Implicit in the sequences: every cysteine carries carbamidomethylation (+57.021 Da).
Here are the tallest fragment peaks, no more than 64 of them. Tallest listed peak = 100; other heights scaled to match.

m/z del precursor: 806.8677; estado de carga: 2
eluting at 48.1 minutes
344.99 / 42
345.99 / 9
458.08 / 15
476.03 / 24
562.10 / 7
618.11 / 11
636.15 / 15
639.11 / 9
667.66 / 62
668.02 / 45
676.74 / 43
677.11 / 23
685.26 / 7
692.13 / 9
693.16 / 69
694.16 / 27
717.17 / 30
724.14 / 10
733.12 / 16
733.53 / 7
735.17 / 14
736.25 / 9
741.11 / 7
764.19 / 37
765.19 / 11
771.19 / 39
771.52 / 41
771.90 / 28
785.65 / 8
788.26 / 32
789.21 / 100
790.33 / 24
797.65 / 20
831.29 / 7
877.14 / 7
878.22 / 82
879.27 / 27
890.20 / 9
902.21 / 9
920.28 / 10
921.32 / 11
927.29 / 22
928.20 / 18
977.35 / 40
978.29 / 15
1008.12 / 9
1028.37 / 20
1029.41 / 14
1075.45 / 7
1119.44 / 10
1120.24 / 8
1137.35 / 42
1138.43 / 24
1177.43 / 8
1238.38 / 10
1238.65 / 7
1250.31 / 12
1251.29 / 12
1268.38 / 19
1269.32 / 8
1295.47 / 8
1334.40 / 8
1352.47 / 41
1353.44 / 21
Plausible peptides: {"FLGGTCVNAGCMPTK": "confident, 99%"}
Modified residues: only the fixed ones
Elemental formula: C67H109N19O21S3
Error: +0.1 ppm
Share of listed intensity explained: 56%
Backbone bonds with an ion: 10 of 14
Observed mass: 1611.721 Da
Residues whose order the peaks leave open: G10-M12, P13-K15
Interpreted peaks:
y3 344.99
b5-H2O or y4-H2O 458.08
y4 or b5 476.03
b6-H2O or y5-H2O 618.11
b6 or y5 636.15
y13(2+) 676.74
y6 693.16
y6 13C 694.16
b7-H2O 717.17
y14(2+) 733.12
b7 735.17
b7 13C 736.25
y7 764.19
y7 13C 765.19
p-H2O(2+) 797.65
b8-H2O 831.29
y8 878.22
y8 13C 879.27
b9-H2O 902.21
b9 920.28
y9 977.35
y9 13C 978.29
y10-H2O or b11-H2O 1119.44
y10 1137.35
y10 13C 1138.43
y11 1238.38
b12-H2O 1250.31
b12-H2O 13C 1251.29
b12 1268.38
b12 13C 1269.32
y12 1295.47
y13-H2O 1334.40
y13 1352.47
y13 13C 1353.44

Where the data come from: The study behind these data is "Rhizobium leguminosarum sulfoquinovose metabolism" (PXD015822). Sample species: Rhizobium cf. leguminosarum. Experimental condition: material: whole cell lysate; treatment: sulfoquinovose. The sample was digested using trypsin. Instrument used: LTQ Orbitrap Elite. Fragmentation used: CID. Fragment m/z values are accurate only to about 0.5.